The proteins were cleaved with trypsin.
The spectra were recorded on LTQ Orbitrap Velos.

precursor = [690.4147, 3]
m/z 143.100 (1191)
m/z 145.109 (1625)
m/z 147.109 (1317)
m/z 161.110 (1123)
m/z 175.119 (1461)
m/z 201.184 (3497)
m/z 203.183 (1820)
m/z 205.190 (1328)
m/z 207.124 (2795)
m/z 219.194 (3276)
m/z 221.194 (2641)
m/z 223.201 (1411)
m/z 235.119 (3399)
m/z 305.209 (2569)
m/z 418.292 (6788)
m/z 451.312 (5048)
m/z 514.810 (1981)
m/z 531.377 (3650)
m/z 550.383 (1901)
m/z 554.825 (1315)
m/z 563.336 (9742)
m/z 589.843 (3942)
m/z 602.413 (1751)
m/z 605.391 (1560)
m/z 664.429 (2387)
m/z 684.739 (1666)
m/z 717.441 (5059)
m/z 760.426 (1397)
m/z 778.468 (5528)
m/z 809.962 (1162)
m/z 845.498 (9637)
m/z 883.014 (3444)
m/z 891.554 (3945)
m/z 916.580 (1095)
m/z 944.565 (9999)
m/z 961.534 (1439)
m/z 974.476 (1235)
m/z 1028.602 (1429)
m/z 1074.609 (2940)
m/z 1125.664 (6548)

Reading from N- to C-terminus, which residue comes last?
Residue: lysine (K).

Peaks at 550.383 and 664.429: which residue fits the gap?
Gap 114.046: asparagine (N), residue mass 114.043.

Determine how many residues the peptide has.
It contains 13 residues.

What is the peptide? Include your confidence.
[iTRAQ8plex]-LLADQVPHLNNVK[iTRAQ8plex], 99%

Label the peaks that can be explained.
y1 +K[iTRAQ8plex] 451.312; y2 +V 550.383; y3 +N 664.429; y4 +N 778.468; y5 +L 891.554; y6 +H 1028.602; y6^2+ 514.810; y7 +P 1125.664; y7^2+ 563.336; b1 +[iTRAQ8plex]-L 418.292; b2 +L 531.377; b3 +A 602.413; b4 +D 717.441; b5 +Q 845.498; b6 +V 944.565; b8^2+ +PH 589.843; b11^2+ +LNN 760.426; b12^2+ +V 809.962; y7-NH3^2+ 554.825; precursor-NH3^3+ 684.739; int. PH-CO 207.124; int. PH 235.119; tag ion 305.209

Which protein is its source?
Uncharacterized protein (PHATRDRAFT_44297, B7FTL9), residues 213 to 225.

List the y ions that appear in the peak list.
y1, y2, y3, y4, y5, y6 and y7.

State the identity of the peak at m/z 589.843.
The peak at m/z 589.843 belongs to b8^2+, i.e. the first 8 residues (LLADQVPH), charge 2+.

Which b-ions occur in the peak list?
b1, b2, b3, b4, b5, b6, b8, b11 and b12.